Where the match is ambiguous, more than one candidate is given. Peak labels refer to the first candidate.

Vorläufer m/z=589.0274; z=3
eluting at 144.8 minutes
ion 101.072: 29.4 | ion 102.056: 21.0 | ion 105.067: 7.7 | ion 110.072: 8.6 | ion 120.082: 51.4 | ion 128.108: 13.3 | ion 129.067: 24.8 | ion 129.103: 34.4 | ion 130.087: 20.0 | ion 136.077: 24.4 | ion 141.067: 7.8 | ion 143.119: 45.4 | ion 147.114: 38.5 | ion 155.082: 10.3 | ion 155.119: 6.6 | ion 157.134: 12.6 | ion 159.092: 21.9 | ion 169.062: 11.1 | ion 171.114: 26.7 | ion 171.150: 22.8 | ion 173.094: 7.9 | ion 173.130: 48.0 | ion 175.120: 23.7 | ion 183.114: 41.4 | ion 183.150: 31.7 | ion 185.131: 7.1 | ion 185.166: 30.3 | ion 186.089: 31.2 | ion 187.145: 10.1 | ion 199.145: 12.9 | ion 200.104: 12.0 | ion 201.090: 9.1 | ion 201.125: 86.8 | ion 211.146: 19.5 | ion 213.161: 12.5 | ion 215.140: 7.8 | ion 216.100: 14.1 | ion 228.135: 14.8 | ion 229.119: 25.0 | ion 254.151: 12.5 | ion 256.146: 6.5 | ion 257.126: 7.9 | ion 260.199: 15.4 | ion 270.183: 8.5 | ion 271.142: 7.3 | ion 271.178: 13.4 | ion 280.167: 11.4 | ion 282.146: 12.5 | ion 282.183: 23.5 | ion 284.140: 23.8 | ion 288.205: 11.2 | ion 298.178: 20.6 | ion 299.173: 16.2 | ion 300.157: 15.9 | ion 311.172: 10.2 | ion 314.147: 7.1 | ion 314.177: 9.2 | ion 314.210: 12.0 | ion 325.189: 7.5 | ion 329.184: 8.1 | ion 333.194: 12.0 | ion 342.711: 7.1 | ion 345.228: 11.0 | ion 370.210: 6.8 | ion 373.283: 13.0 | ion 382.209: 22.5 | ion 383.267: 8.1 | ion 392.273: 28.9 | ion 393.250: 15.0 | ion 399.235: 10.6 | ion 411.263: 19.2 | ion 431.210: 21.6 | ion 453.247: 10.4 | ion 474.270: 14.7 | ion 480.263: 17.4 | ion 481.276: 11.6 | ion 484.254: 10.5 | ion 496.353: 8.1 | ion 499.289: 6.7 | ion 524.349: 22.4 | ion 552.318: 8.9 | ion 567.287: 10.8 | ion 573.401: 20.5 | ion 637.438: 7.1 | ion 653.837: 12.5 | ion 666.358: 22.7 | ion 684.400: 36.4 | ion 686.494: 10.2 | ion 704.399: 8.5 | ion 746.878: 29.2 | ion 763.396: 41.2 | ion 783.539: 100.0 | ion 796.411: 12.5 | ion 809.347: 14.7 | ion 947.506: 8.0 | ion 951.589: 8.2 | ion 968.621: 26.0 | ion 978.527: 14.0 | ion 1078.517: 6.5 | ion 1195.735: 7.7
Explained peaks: 147.11: y1 +K; 260.20: y2 +L; 373.28: y3 +L; 187.15: y3++; 573.40: y5 +SL; 783.54: y7 +PL; 392.27: y7++; 968.62: y9 +GQ; 201.13: b2 +VT; 499.29: b6; 129.10: y1-H2O; 130.09: y1-NH3; 383.27: y7-H2O++; 951.59: y9-NH3; 183.11: b2-H2O; 282.18: b3-H2O; 481.28: b6-H2O; 552.32: b7-H2O; 666.36: b9-H2O; 173.13: a2; 186.09: AGG internal; 200.10: AGA internal; 228.14: VAG internal; 257.13: GAAG internal; 271.14: AGAA internal; 280.17: PLS-H2O internal; 298.18: PLS internal; 299.17: IGQ internal; 314.21: LSL internal; 329.18: TVAG internal; 411.26: PLSL internal; 524.35: PLSLL internal; 101.07: Imm-Q
Potential peptides:
- VTVAGAAGGIGQPLSLLLK 99%
PTMs: none
Elemental formula: C80H141N21O23
Precursor mass error: +5.3 ppm
Explained intensity: 43%
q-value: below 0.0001
Species: Candida albicans
Observed mass: 1764.060 Da
Residues the ladder does not order: V1-T2, V3-A6, A7-I10, G11-Q12, P13-L14, S15-L16

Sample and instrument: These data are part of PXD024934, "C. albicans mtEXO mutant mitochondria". The sample originates from Candida albicans. Sample details: material: isolated mitochondria; extract: FASP trypsin digest. Proteolysis: trypsin. Mass spectrometer LTQ Orbitrap Elite, fragmentation HCD.